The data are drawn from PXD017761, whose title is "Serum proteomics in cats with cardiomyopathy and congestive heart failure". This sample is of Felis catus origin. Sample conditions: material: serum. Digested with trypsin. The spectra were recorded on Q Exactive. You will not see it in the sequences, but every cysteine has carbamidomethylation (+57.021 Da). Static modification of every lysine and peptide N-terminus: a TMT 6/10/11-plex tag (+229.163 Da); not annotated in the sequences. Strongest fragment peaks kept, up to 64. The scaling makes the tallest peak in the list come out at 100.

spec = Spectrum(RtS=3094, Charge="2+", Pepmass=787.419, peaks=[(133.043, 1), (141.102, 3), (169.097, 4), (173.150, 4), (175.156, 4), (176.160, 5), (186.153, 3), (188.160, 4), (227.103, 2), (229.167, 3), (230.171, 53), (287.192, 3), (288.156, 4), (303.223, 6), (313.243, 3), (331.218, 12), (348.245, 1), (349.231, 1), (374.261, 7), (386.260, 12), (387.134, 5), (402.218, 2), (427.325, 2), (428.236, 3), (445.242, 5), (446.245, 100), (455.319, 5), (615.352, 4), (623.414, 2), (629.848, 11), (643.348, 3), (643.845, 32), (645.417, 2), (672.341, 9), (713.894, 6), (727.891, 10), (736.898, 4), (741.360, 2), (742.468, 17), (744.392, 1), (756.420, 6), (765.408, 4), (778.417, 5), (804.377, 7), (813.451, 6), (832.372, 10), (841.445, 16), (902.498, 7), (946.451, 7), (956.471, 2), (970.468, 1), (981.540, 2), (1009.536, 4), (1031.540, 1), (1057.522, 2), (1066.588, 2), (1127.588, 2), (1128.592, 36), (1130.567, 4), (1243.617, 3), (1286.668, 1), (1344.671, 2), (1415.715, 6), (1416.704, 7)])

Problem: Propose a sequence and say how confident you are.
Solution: TDPECPKPAT
Chance of being right: 99%

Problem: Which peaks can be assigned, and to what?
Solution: 446.245 -> b2 | 230.171 -> tag ion | 1128.592 -> y8 | 643.845 -> b7²⁺ | 742.468 -> y5 | 841.445 -> internal-PECPK | 331.218 -> b1 | 727.891 -> b9²⁺ | 832.372 -> b5 | 672.341 -> b4 | 804.377 -> a5 | 902.498 -> y6 | 303.223 -> a1 | 455.319 -> internal-PK | 387.134 -> internal-PEC | 778.417 -> precursor-H2O²⁺ | 615.352 -> internal-CPK | 288.156 -> y3 | 169.097 -> internal-PA | 1243.617 -> y9 | 428.236 -> b2-H2O | 141.102 -> internal-PA-CO | 427.325 -> internal-PK-CO | 645.417 -> y4 | 227.103 -> internal-PE | 744.392 -> internal-ECPK | 133.043 -> immonium C(cam) | 1031.540 -> y7

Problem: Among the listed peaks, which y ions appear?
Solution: y3, y4, y5, y6, y7, y8 and y9.

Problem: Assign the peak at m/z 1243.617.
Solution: The m/z 1243.617 peak is y9, meaning the last 9 residues (DPECPKPAT), charge 1+.

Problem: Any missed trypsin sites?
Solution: There are none.

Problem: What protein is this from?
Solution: Complement C3 (C3, A0ABI8ASK7), residues 659 to 668.